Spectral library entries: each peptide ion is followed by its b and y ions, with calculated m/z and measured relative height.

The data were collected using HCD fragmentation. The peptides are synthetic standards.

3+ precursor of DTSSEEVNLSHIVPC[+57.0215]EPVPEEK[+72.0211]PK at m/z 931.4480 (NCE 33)
147.11:15 y1; 217.08:28 b2
244.17:19 y2; 304.11:7 b3
400.21:12 y6^2; 444.28:14 y3
573.32:10 y4; 706.34:23 b13^2
799.42:100 y6; 862.34:7 b8
995.54:52 y8; 1124.58:15 y9
1137.08:11 y19^2; 1199.52:12 b11
1312.60:28 b12; 1411.67:44 b13

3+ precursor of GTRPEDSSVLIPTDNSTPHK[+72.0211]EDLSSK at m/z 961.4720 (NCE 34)
147.11:13 y1; 234.14:9 y2
315.18:5 b3; 321.18:11 y3
415.69:8 b8^2; 434.26:13 y4
465.22:5 b9^2; 508.26:8 y8^2
521.76:7 b10^2; 556.78:11 y9^2
656.30:24 b6; 678.33:10 y6
815.88:10 y14^2; 830.36:19 b8
864.41:34 y15^2; 878.45:12 y7
929.43:78 b9; 1015.51:27 y8
1042.52:100 b10; 1112.56:59 y9
1155.60:73 b11; 1468.73:8 b14
1529.71:8 y13; 1727.81:30 y15

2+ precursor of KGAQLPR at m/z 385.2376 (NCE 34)
175.12:73 y1; 385.22:21 b4
385.26:100 y3

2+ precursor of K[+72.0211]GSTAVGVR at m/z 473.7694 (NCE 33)
175.12:17 y1; 258.14:31 b2
274.19:2 y2; 331.21:22 y3
345.18:15 b3; 430.28:17 y4
501.31:25 y5; 517.26:2 b5
602.36:28 y6; 689.39:56 y7
746.42:100 y8

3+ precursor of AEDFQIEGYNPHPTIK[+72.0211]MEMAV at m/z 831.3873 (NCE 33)
118.09:42 y1; 189.12:74 y2
201.09:44 b2; 316.11:100 b3
320.16:7 y3; 463.18:30 b4
591.24:50 b5; 704.33:29 b6
833.37:15 b7; 1053.45:15 b9
1167.50:8 b10; 1712.79:6 b15

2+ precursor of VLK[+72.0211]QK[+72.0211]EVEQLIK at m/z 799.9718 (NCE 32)
147.11:60 y1; 213.16:41 b2
260.20:36 y2; 373.28:23 y3
413.28:82 b3; 435.75:1 b6^2
485.28:5 b7^2; 501.34:31 y4
529.81:3 y8^2; 541.33:11 b4
549.81:3 b8^2; 593.84:10 y9^2
613.83:1 b9^2; 630.38:35 y5
670.38:8 b10^2; 693.90:71 y10^2
726.92:1 b11^2; 729.45:34 y6
741.45:12 b5; 750.44:5 y11^2
858.49:67 y7; 870.49:12 b6
969.56:6 b7; 1058.61:100 y8
1098.60:4 b8; 1186.67:85 y9
1226.66:3 b9; 1339.75:4 b10
1386.78:41 y10; 1452.83:1 b11
1499.87:2 y11

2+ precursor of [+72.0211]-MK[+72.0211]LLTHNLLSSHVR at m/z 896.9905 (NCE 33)
175.12:14 y1; 204.07:3 b1
274.19:4 y2; 404.18:100 b2
411.25:5 y3; 498.28:5 y4
517.27:35 b3; 531.79:12 y9^2
582.32:8 y10^2; 585.31:19 y5
630.35:8 b4; 638.86:8 y11^2
695.40:8 y12^2; 698.39:14 y6
731.40:5 b5; 795.46:6 y13^2
811.48:17 y7; 868.46:3 b6
925.52:42 y8; 982.50:6 b7
1062.58:46 y9; 1095.59:5 b8
1163.63:62 y10; 1208.67:3 b9
1276.71:41 y11; 1382.73:2 b11
1389.80:16 y12; 1519.79:2 b12

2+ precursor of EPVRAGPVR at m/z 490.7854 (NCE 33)
175.12:46 y1; 227.10:1 b2
274.19:1 y2; 277.16:1 b5^2
354.20:1 b7^2; 371.24:33 y3
482.27:100 b4; 553.31:3 b5
610.33:24 b6; 806.45:7 b8

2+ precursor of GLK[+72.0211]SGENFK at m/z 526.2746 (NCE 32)
147.11:12 y1; 171.11:25 b2
258.14:1 b5^2; 294.18:9 y2
371.23:31 b3; 408.22:9 y3
441.22:41 y7^2; 453.22:1 b8^2
458.26:6 b4; 497.76:3 y8^2
515.28:1 b5; 537.27:3 y4
594.29:33 y5; 644.32:1 b6
681.32:100 y6; 881.44:53 y7
905.44:1 b8

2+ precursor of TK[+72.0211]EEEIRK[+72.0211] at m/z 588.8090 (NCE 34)
219.13:57 y1; 375.24:77 y2
431.21:25 b3; 488.32:20 y3
617.36:58 y4; 746.40:89 y5
875.45:100 y6; 1075.56:69 y7

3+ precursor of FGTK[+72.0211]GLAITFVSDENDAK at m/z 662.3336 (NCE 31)
147.11:53 y1; 205.10:6 b2
218.15:25 y2; 282.14:7 b5^2
306.14:3 b3; 333.18:19 y3
374.21:9 b7^2; 447.22:19 y4
481.27:28 b9^2; 506.26:8 b4
563.28:7 b5; 576.26:21 y5
604.34:6 b11^2; 676.37:21 b6
691.29:23 y6; 747.40:30 b7
778.32:100 y7; 860.49:14 b8
877.39:43 y8; 919.94:4 b17^2
961.54:2 b9; 1024.46:12 y9
1108.60:4 b10; 1125.51:15 y10

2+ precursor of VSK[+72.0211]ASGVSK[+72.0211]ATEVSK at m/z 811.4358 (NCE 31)
147.11:23 y1; 187.11:34 b2
234.14:43 y2; 333.21:4 y3
387.22:6 b3; 458.26:30 b4
462.26:19 y4; 494.77:5 b9^2
563.30:3 y5; 602.31:8 b6
634.34:36 y6; 718.39:17 y13^2
738.38:21 b14^2; 761.90:4 y14^2
788.41:4 b8; 834.46:2 y7
921.49:58 y8; 1020.56:11 y9
1077.58:40 y10; 1164.61:100 y11
1235.65:61 y12; 1435.76:5 y13
1522.80:3 y14